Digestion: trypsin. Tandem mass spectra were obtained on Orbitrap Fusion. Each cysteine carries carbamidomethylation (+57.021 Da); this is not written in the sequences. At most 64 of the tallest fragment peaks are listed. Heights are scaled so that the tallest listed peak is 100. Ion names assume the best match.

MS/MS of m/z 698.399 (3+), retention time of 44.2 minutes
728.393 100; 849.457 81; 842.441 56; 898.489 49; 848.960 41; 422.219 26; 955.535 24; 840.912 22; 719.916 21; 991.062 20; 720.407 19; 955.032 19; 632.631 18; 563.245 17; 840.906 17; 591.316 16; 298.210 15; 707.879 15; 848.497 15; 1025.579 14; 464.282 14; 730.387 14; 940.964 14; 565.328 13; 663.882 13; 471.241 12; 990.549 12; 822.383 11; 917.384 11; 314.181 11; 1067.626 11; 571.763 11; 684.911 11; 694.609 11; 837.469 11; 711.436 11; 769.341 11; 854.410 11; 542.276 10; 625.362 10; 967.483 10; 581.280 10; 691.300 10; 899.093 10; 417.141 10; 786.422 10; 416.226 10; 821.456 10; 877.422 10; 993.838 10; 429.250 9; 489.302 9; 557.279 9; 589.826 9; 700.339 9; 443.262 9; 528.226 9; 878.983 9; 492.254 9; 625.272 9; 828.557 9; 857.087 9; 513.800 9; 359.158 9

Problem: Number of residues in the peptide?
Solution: It has 18 residues.

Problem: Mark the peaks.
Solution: 728.393 = y_6, 842.441 = y_7 +N, 955.535 = y_8 +I, 719.916 = y_12++, 848.960 = y_14++ +EE, 898.489 = y_15++ +V, 955.032 = y_16++ +I, 990.549 = y_17++ +A, 298.210 = b_3 +LAI, 1025.579 = b_9, 471.241 = internal-IVEE, 849.457 = y_14++ M+1

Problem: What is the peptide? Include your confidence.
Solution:
1) LAIVEELKELINPQENIK (99%)

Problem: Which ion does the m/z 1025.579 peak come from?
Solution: You are looking at b_9 at m/z 1025.579, which corresponds to the first 9 residues (LAIVEELKE), charge 1+.